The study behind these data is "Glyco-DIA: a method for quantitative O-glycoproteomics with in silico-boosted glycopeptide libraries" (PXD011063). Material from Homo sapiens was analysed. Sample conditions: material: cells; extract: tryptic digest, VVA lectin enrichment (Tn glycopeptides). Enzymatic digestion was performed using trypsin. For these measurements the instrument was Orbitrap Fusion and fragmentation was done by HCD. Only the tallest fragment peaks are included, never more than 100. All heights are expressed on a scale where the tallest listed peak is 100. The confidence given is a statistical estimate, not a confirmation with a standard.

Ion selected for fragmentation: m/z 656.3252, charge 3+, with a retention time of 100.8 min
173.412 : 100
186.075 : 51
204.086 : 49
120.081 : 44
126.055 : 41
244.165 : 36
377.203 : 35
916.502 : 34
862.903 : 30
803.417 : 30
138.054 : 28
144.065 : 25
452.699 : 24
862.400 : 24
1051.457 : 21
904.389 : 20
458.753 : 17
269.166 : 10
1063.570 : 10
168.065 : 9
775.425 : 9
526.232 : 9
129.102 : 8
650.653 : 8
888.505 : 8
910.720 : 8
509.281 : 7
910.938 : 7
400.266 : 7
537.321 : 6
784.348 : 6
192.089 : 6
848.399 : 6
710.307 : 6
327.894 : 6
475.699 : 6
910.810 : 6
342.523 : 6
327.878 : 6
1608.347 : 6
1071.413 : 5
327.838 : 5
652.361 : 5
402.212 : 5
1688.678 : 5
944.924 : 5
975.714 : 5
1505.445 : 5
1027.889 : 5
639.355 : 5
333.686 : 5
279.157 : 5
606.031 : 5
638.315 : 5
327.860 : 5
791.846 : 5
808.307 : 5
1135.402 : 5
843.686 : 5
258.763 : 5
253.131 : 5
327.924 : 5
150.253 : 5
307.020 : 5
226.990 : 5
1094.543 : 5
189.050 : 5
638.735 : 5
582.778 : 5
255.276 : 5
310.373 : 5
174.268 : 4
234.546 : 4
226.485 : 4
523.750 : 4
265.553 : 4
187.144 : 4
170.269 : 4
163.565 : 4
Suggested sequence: RPPSAFFLFC(+47.98)SEHRPK
How sure: 0.90
Mods: trioxidation on C10; Chemical formula: C89H131N25O24S; Mass error: +0.9 ppm; Bonds covered: 9 of 15; Organism: Homo sapiens; Measured neutral mass: 1965.954 Da; Order not shown by the fragments: R1-A5, P15-K16
Interpreted peaks:
ion	m/z
F immonium	120.08
y2+	244.17
y6++	377.20
b8+	916.50
b14++ iso1	862.90
b7+	803.42
y7++	452.70
b14++	862.40
y8+	1051.46
y7+	904.39
b8++	458.75
y4++	269.17
b9+	1063.57
a7+	775.43
y8++	526.23
y1-H2O+	129.10
precursor-NH3+++	650.65
a8+	888.51
b5+	509.28
y3+	400.27
y4+	537.32
b13++	784.35
y14-H2O++	848.40
b7++	402.21
y5++	333.69
y9++	582.78